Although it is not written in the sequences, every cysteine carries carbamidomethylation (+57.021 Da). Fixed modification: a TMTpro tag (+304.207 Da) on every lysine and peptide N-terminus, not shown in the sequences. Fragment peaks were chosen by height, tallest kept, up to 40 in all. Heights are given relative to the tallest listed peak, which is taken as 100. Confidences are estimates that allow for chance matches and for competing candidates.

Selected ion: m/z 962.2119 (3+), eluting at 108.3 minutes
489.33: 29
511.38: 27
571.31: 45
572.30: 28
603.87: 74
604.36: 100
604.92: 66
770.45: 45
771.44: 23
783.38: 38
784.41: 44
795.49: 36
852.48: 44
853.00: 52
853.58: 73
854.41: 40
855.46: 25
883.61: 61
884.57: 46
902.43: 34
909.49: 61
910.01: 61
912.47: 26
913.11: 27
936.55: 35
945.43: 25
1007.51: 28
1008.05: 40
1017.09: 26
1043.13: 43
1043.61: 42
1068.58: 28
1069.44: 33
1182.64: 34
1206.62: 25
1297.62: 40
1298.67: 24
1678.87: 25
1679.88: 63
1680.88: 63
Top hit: ALPALLHADPTALDILTAPDLWPR - very likely
Molecular formula: C128[13C]7H215N31[15N]2O36
Theoretical neutral mass: 2883.6183 Da
Share of listed intensity explained: 37%
Protein's organism: Streptomyces formicae
Neutral mass: 2883.614 Da
Peak labels:
  571.31 y4
  783.38 y6
  854.41 y7
  1068.58 y9
  1678.87 y15
  489.33 b2
  770.45 b5
  883.61 b6
  1206.62 b9
  604.36 b9++
  852.48 b14++
  909.49 b15++
  1007.51 b17-H2O++ or b17-NH3++
  771.44 b5 isotope
  855.46 y7 isotope

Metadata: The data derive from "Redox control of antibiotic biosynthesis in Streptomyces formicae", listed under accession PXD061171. The biological source of the sample is Streptomyces formicae. Conditions of this sample: material: whole-cell biomass; medium: SFM agar; time: 5 days growth. For digestion, trypsin was used. The instrument in this experiment was Orbitrap Eclipse; ions were fragmented by CID. Low-resolution MS/MS; allow 0.5 m/z on fragment masses.